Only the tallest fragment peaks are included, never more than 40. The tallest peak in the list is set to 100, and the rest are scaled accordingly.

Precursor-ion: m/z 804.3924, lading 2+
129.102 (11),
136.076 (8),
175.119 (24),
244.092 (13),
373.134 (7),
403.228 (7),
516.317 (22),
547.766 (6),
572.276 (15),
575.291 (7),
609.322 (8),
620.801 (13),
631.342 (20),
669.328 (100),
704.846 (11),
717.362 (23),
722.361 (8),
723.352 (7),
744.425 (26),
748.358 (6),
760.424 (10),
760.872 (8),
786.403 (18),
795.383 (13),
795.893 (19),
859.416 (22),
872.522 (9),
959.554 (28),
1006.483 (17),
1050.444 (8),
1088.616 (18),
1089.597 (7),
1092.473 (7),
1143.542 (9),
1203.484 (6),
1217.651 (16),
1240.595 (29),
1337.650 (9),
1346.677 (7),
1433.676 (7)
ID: SSSEEESKIDLLDR
Reliability: very strong, 99%
Theoretical neutral mass: 1606.7686 Da | Precursor mass error: +1.0 ppm | Matched intensity: 40% | Backbone bonds with an ion: 11 of 13 | Source protein: Tyrosine--tRNA ligase, cytoplasmic (YARS1, P54577) | Residues: 224-237 | Observed mass: 1606.770 Da | Order not fixed by the main ion series: L12-D13
Marked peaks: 175.119 is y1, 244.092 is b3-18, 373.134 is b4-18, 403.228 is y3, 516.317 is y4, 609.322 is y10^2, 631.342 is y5, 717.362 is y12^2, 744.425 is y6, 760.872 is y13^2, 795.383 is prec-18^2, 872.522 is y7, 959.554 is y8, 1092.473 is b10, 1217.651 is y10, 1346.677 is y11, 1433.676 is b13

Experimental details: Sample species: Homo sapiens. The sample: run type: fraction series; strain: Hep3B; material: cells; health: hepatocellular carcinoma; method: Q Exactive, data-dependent LC-MS/MS; fraction: fraction 17. Fragmentation method: HCD.